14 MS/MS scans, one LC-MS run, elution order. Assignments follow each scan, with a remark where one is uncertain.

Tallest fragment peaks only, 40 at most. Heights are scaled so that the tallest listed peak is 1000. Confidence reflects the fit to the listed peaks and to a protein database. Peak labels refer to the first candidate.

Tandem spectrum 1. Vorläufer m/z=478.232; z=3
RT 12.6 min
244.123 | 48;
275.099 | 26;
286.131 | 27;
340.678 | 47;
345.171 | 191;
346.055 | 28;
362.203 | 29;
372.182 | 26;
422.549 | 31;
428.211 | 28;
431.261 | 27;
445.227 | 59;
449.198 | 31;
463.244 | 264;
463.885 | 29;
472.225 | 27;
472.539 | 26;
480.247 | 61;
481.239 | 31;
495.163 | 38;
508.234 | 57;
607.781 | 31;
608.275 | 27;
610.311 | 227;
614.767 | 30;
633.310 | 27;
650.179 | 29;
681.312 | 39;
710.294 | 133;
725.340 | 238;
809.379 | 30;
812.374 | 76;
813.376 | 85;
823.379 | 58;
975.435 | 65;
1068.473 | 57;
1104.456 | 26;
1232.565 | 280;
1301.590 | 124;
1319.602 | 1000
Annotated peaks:
362.203,y3 +NTK
463.244,y4 +T
610.311,y5 +F
725.340,y6 +D
812.374,y7 +S
975.435,y8 +Y
1232.565,y10 +KD(+14.02)
1319.602,y11 +S
823.379,b7
345.171,y3-NH3
607.781,y10-H2O^2+
608.275,y10-NH3^2+
1301.590,y11-H2O
472.225,parent-H2O^3+
508.234,internal SKD(+14.02)Y
Putative IDs:
#1 ISKD(+14.02)YSDFTNTK (more likely than not)
#2 ISK(+14.02)DYSDFTNTK (less likely)
The fragments leave the site open.
Measured neutral mass: 1431.674 Da

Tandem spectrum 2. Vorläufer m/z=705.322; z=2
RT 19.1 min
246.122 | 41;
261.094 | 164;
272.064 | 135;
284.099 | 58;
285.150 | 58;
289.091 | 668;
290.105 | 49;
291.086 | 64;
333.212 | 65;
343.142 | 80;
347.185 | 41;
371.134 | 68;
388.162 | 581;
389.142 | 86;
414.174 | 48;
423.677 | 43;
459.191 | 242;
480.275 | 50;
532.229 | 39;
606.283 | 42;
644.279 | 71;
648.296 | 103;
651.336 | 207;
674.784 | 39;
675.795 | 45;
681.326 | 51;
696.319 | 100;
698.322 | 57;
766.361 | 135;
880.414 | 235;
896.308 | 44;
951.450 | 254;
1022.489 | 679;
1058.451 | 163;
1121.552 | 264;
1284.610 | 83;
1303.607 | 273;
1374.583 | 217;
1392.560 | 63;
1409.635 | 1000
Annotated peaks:
333.212,y3 +SVK
480.275,y4 +F
651.336,y6 +GN
766.361,y7 +D
880.414,y8 +N
951.450,y9 +A
1022.489,y10 +A
1121.552,y11 +V
289.091,b2 +(+43.01)-NM
388.162,b3 +V
644.279,b6 +AAN
272.064,b2-NH3
371.134,b3-NH3
696.319,parent-H2O^2+
1409.635,parent
Putative IDs:
#1 (+43.01)-NMVAANDGNFSVK (more likely than not)
Measured neutral mass: 1408.629 Da

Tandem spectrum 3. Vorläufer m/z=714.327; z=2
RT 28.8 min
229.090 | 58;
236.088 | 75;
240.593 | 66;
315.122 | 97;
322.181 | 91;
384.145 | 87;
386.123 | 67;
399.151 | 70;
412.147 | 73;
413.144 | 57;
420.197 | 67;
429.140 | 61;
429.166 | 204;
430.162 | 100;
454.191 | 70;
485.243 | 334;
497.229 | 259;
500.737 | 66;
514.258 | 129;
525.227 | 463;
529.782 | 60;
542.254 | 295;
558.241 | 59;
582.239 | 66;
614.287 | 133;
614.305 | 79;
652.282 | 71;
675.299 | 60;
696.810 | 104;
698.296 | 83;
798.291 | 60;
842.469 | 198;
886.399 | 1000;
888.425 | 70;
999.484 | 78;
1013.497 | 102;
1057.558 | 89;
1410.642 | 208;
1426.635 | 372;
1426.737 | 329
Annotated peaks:
322.181,y2 +FR
485.243,y3 +Y
614.287,y4 +Q(+0.98)
886.399,y7 +GNT
999.484,y8 +L
315.122,b3 +AEN
429.166,b4 +N
542.254,b5 +L
698.296,y5-NH3
412.147,b4-NH3
525.227,b5-NH3
582.239,b6-NH3
514.258,a5
229.090,internal NN
Putative IDs:
#1 AENNLGNTQ(+0.98)YFR (more likely than not)
#2 AENNLGN(+0.98)TQYFR (less likely)
The fragments leave the site open.
Measured neutral mass: 1426.639 Da

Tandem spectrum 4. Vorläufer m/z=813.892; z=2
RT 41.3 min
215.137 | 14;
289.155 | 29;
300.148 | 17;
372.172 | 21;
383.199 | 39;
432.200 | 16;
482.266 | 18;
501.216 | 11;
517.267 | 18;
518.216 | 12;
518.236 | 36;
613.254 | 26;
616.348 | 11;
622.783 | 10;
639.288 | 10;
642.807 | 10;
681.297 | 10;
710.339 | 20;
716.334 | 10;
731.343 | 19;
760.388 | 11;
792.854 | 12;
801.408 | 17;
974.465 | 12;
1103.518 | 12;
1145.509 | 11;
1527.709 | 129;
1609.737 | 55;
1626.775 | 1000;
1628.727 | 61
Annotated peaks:
289.155,y2 +NR
517.267,y4 +Q(+0.98)V
616.348,y5 +V
801.408,y7 +GQ
1145.509,y10 +DDN
622.783,y11^2+ +V
1527.709,y13 +PW
383.199,b3 +VPW
482.266,b4 +V
1626.775,parent
Putative IDs:
#1 VPWVDDNGQVQ(+0.98)VNR (more likely than not)
#2 VPWVDDNGQVQVN(+0.98)R (less likely)
The fragments leave the site open.
Measured neutral mass: 1625.769 Da

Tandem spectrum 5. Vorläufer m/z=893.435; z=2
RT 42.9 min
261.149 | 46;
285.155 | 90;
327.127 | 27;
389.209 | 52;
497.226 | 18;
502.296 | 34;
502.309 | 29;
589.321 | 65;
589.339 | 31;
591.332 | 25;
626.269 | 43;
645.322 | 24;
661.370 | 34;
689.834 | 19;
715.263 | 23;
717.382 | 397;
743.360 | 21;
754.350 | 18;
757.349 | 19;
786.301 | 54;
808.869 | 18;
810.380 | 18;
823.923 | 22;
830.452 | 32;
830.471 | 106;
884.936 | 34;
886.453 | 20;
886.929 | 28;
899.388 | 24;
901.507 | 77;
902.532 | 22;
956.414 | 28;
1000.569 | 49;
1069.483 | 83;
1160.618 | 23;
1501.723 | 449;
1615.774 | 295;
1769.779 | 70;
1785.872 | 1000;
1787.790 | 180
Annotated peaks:
261.149,y3 +GGK
389.209,y4 +Q
502.296,y5 +I
589.339,y6 +S
717.382,y8 +GA
830.471,y9 +L
901.507,y10 +A
1000.569,y11 +V
786.301,b7
956.414,b9 +VA
1069.483,b10 +L
884.936,parent-NH3^2+
1785.872,parent
327.127,internal NPD
Putative IDs:
#1 NLNPDECVALGASIQGGK (highly likely)
Monoisotopic mass: 1784.8727 Da; Measured neutral mass: 1784.855 Da

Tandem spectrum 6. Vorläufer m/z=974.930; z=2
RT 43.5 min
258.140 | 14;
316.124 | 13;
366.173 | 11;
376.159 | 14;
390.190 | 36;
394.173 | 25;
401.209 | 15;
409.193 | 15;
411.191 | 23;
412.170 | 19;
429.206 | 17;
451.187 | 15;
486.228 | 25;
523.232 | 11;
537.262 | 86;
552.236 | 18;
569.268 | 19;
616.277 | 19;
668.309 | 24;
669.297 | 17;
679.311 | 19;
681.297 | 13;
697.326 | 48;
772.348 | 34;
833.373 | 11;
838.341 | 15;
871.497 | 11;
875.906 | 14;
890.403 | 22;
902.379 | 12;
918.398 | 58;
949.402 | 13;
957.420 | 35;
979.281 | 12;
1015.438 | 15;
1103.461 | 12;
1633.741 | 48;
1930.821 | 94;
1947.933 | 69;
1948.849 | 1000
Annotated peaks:
537.262,y4
668.309,y5 +M
918.398,y7 +SY
1633.741,y14
316.124,b4
429.206,b5 +I
486.228,b6 +G
772.348,b9 +TQG
258.140,y2-NH3
411.191,b5-H2O
569.268,b7-H2O
697.326,b8-H2O
401.209,a5
1948.849,parent
Putative IDs:
#1 GNGSIGTQGC(+57.02)VSYMFDQK (highly likely)
Monoisotopic mass: 1947.8455 Da; Measured neutral mass: 1947.845 Da

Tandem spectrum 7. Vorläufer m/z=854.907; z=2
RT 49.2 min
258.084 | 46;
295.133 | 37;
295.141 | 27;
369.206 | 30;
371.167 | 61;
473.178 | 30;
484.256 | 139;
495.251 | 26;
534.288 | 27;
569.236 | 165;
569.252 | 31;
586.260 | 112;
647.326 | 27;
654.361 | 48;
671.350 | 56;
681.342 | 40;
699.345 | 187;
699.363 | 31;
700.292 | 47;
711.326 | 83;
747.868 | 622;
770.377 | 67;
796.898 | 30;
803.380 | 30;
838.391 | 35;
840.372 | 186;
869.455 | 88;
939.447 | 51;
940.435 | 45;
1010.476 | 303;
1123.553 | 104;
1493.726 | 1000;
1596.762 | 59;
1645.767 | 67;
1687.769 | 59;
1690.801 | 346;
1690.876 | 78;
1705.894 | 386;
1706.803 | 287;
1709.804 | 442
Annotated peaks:
711.326,y6
840.372,y7 +E
939.447,y8 +V
1010.476,y9 +A
1123.553,y10 +I
1493.726,y13 +PC(+57.02)L
473.178,b4
586.260,b5 +L
699.345,b6 +I
770.377,b7 +A
869.455,b8 +V
295.141,b3-H2O
681.342,b6-H2O
671.350,a6
484.256,internal PC(+57.02)LI
654.361,internal PC(+57.02)LIAV
Putative IDs:
#1 (+57.02)-GTPC(+57.02)LIAVEQDYTGK (more likely than not)
Measured neutral mass: 1707.799 Da

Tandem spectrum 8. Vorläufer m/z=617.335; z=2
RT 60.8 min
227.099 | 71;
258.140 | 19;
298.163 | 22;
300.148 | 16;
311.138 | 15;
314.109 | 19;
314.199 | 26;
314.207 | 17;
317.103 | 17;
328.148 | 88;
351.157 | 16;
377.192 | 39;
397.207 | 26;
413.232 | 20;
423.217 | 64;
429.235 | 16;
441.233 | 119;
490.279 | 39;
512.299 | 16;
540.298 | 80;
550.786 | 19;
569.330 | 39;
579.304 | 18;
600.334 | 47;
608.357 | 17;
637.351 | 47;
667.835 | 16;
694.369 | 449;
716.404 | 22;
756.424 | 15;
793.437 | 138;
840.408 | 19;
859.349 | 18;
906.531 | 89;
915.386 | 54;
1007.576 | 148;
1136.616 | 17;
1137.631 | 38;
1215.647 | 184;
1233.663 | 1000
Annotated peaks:
490.279,y4
637.351,y5 +F
694.369,y6 +G
793.437,y7 +V
906.531,y8 +L
1007.576,y9 +T
1136.616,y10 +E
227.099,b2 +PE
328.148,b3 +T
441.233,b4 +L
540.298,b5 +V
258.140,y2-H2O
423.217,b4-H2O
579.304,b6-H2O
300.148,a3
1233.663,parent
314.207,internal TLV
Putative IDs:
#1 PETLVGFLTEK (almost certain)
Monoisotopic mass: 1232.6653 Da; Measured neutral mass: 1232.655 Da

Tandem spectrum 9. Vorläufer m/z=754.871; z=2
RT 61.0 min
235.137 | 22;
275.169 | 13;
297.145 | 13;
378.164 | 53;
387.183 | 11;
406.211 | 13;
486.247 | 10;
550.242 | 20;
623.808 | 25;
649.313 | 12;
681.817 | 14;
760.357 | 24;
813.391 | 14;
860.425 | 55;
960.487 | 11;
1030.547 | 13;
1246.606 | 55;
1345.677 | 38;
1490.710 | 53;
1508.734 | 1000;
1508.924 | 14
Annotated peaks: no ion series assigned
Putative IDs: not identified
Measured neutral mass: 1507.727 Da

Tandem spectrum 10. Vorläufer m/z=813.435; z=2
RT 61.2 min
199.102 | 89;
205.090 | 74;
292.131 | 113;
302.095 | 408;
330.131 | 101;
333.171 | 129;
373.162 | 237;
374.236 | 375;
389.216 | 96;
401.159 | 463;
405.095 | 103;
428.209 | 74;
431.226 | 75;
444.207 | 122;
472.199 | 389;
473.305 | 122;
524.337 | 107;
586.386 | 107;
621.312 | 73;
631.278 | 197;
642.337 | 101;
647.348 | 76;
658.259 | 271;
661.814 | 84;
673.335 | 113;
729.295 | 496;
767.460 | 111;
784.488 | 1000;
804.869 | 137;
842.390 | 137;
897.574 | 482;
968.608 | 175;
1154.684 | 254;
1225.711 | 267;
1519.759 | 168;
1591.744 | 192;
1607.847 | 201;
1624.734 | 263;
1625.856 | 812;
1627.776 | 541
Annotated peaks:
374.236,y3 +LNK
473.305,y4 +V
586.386,y5 +L
784.488,y7 +PT
897.574,y8 +L
968.608,y9 +A
1154.684,y11 +GE
1225.711,y12 +A
302.095,b3 +ADD
401.159,b4 +V
472.199,b5 +A
658.259,b7 +GE
729.295,b8 +A
842.390,b9 +L
767.460,y7-NH3
444.207,a5
1625.856,parent
524.337,internal PTLVL
Putative IDs:
#1 ADDVAGEALPTLVLNK (almost certain)
Monoisotopic mass: 1624.8672 Da; Measured neutral mass: 1624.855 Da

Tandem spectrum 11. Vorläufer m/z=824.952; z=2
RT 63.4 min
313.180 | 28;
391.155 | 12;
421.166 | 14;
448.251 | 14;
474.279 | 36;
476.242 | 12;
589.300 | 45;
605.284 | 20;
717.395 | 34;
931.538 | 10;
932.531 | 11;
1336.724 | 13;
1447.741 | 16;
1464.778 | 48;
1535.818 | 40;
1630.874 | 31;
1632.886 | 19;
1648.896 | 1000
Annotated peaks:
474.279,y3 +WVR(+14.02)
589.300,y4 +D
717.395,y5 +K
931.538,y7 +TL
1336.724,y10 +YEL
1464.778,y11 +Q
1535.818,y12 +A
313.180,b3 +LAQ
476.242,b4 +Y
605.284,b5 +E
1447.741,y11-NH3
448.251,a4
1648.896,parent
Putative IDs:
#1 LAQYELTLKDWVR(+14.02) (about even)
#2 LAQYELTLKD(+14.02)WVR (less likely)
The fragments leave the site open.
Measured neutral mass: 1647.889 Da

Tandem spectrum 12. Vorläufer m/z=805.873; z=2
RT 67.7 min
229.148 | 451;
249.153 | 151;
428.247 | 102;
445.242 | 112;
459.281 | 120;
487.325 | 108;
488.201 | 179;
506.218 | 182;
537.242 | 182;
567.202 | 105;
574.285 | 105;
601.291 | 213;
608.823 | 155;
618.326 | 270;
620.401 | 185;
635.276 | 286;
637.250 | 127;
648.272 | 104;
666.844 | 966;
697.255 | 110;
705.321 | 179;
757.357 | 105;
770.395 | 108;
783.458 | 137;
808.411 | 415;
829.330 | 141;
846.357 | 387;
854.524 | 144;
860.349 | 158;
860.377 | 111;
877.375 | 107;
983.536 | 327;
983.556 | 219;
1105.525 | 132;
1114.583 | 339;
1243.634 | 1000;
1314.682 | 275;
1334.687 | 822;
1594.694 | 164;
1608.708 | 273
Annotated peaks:
618.326,y6
1105.525,y10
506.218,b4
846.357,b7 +PNE
601.291,y6-NH3
829.330,b7-NH3
Putative IDs:
#1 VYNEPNEFFGGQPI (about even)
Measured neutral mass: 1609.731 Da

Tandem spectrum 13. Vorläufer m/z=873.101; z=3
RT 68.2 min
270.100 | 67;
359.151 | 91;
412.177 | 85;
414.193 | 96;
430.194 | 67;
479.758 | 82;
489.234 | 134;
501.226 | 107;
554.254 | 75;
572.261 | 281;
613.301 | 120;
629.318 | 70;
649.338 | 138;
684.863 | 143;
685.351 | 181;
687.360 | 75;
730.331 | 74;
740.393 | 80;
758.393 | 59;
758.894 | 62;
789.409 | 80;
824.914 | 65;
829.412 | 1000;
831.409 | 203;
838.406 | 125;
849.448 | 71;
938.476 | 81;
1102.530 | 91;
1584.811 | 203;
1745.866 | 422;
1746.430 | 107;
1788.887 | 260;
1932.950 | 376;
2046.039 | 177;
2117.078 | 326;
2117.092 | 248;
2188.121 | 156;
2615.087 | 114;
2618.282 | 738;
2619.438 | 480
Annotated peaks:
489.234,y4
829.412,y8
1102.530,y10 +C(+57.02)I
629.318,b7
649.338,b14^2+
684.863,b15^2+ +A
758.393,b16^2+ +F
838.406,b17^2+ +C(+57.02)
1788.887,b18 +I
758.894,b16^2+ iso1
Putative IDs:
#1 KAAD(+14.02)ASAAIGEGLQAFC(+57.02)IPGSVADQR (less likely)
Measured neutral mass: 2616.281 Da

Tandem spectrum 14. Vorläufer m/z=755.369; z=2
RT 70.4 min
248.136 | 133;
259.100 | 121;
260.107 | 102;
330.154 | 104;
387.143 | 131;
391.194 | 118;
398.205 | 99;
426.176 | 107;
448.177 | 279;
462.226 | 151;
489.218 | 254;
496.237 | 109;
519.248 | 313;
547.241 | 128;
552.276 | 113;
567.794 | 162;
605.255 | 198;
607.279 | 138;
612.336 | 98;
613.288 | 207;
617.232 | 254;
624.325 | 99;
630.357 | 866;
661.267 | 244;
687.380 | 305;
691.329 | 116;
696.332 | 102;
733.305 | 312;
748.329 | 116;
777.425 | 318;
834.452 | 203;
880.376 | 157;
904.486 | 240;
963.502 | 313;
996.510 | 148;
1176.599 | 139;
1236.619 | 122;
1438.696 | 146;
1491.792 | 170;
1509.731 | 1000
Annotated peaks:
630.357,y5
777.425,y6 +F
691.329,y12^2+
448.177,b4
547.241,b5 +V
733.305,b7 +DA
880.376,b8 +F
248.136,a2
519.248,a5
1509.731,parent
387.143,internal GDVD
Putative IDs:
#1 (+57.02)-AFGDVDAFPLC(+57.02)IK (about even)
Measured neutral mass: 1508.723 Da

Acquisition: Protease: trypsin.